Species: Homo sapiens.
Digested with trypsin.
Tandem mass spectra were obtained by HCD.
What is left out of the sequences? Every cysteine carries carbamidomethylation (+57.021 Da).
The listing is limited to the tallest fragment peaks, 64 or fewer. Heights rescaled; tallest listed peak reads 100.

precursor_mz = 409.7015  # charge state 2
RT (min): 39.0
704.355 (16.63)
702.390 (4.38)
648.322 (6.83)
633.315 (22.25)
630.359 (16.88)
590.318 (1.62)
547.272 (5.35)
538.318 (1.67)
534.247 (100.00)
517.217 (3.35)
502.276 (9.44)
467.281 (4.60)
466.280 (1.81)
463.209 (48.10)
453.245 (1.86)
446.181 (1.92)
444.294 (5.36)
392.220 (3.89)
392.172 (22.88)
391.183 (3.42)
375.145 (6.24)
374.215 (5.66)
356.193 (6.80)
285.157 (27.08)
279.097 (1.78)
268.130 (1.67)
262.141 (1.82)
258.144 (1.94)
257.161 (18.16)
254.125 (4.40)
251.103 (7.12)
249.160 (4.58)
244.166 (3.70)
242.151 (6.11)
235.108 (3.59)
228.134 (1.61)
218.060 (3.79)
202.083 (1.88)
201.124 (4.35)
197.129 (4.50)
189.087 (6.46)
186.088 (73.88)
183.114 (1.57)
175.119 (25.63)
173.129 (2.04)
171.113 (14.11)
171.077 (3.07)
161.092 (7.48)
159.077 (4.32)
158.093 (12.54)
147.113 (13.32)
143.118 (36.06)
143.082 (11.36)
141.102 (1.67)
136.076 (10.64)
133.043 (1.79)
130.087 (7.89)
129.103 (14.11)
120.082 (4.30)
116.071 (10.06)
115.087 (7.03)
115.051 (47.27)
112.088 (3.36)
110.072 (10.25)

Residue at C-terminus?
Arginine [R].

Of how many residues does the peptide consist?
8 residues in total.

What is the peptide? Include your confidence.
[+43.0058]-AAVAAGCR
Match probability: 0.99

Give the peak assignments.
imm. R-NH3: 112.088
b1: 115.051
internal AA-CO: 115.087
imm. C(cam): 133.043
internal AA: 143.082
internal AV-CO: 143.118
a2: 158.093
internal AV: 171.113
y1: 175.119
b2: 186.088
internal GC: 218.060
internal AVA: 242.151
a3: 257.161
b3: 285.157
b4: 356.193
y3-NH3: 375.145
y3: 392.172
y4-NH3: 446.181
y4: 463.209
y5-NH3: 517.217
y5: 534.247
y6: 633.315
y7: 704.355

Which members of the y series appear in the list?
y1, y3, y4, y5, y6 and y7.

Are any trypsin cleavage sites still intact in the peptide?
Missed sites: 0.

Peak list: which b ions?
b1, b2, b3 and b4.